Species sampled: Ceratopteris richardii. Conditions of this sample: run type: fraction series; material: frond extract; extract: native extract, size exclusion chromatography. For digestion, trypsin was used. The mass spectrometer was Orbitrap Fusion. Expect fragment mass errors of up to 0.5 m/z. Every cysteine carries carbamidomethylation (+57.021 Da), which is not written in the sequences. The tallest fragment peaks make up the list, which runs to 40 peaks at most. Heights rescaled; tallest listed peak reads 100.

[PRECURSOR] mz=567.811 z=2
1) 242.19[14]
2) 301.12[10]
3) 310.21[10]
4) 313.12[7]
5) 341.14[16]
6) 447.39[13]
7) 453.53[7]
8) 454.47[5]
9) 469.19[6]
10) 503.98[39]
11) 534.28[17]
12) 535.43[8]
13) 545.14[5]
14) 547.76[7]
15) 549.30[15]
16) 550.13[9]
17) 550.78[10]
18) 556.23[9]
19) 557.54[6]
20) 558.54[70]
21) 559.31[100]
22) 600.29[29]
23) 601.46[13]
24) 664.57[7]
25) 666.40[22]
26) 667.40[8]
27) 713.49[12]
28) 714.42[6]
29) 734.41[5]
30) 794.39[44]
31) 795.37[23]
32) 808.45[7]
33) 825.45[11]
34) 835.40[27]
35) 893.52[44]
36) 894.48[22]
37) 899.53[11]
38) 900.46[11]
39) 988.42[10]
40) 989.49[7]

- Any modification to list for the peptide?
  No modification to report.

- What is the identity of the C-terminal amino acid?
  Lysine, i.e. K.

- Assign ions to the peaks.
  242.19  b3+
310.21  y2+
313.12  a4+
341.14  b4+
447.39  y7++
469.19  b5+
503.98  y8++
534.28  y4-H2O+
535.43  y4-H2O+ 13C
558.54  prec-H2O++
666.40  y5+
667.40  y5+ 13C
794.39  y6+
795.37  y6+ 13C
808.45  b8-NH3+
825.45  b8+
893.52  y7+
894.48  y7+ 13C

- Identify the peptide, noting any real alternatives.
  GAIVQNELYK
Match probability: 99%
Lower-ranked matches: none

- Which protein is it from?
  FAS1 domain-containing protein (KP509_21G040700, A0A8T2SB92), residues 144 to 153.

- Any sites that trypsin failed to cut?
  No.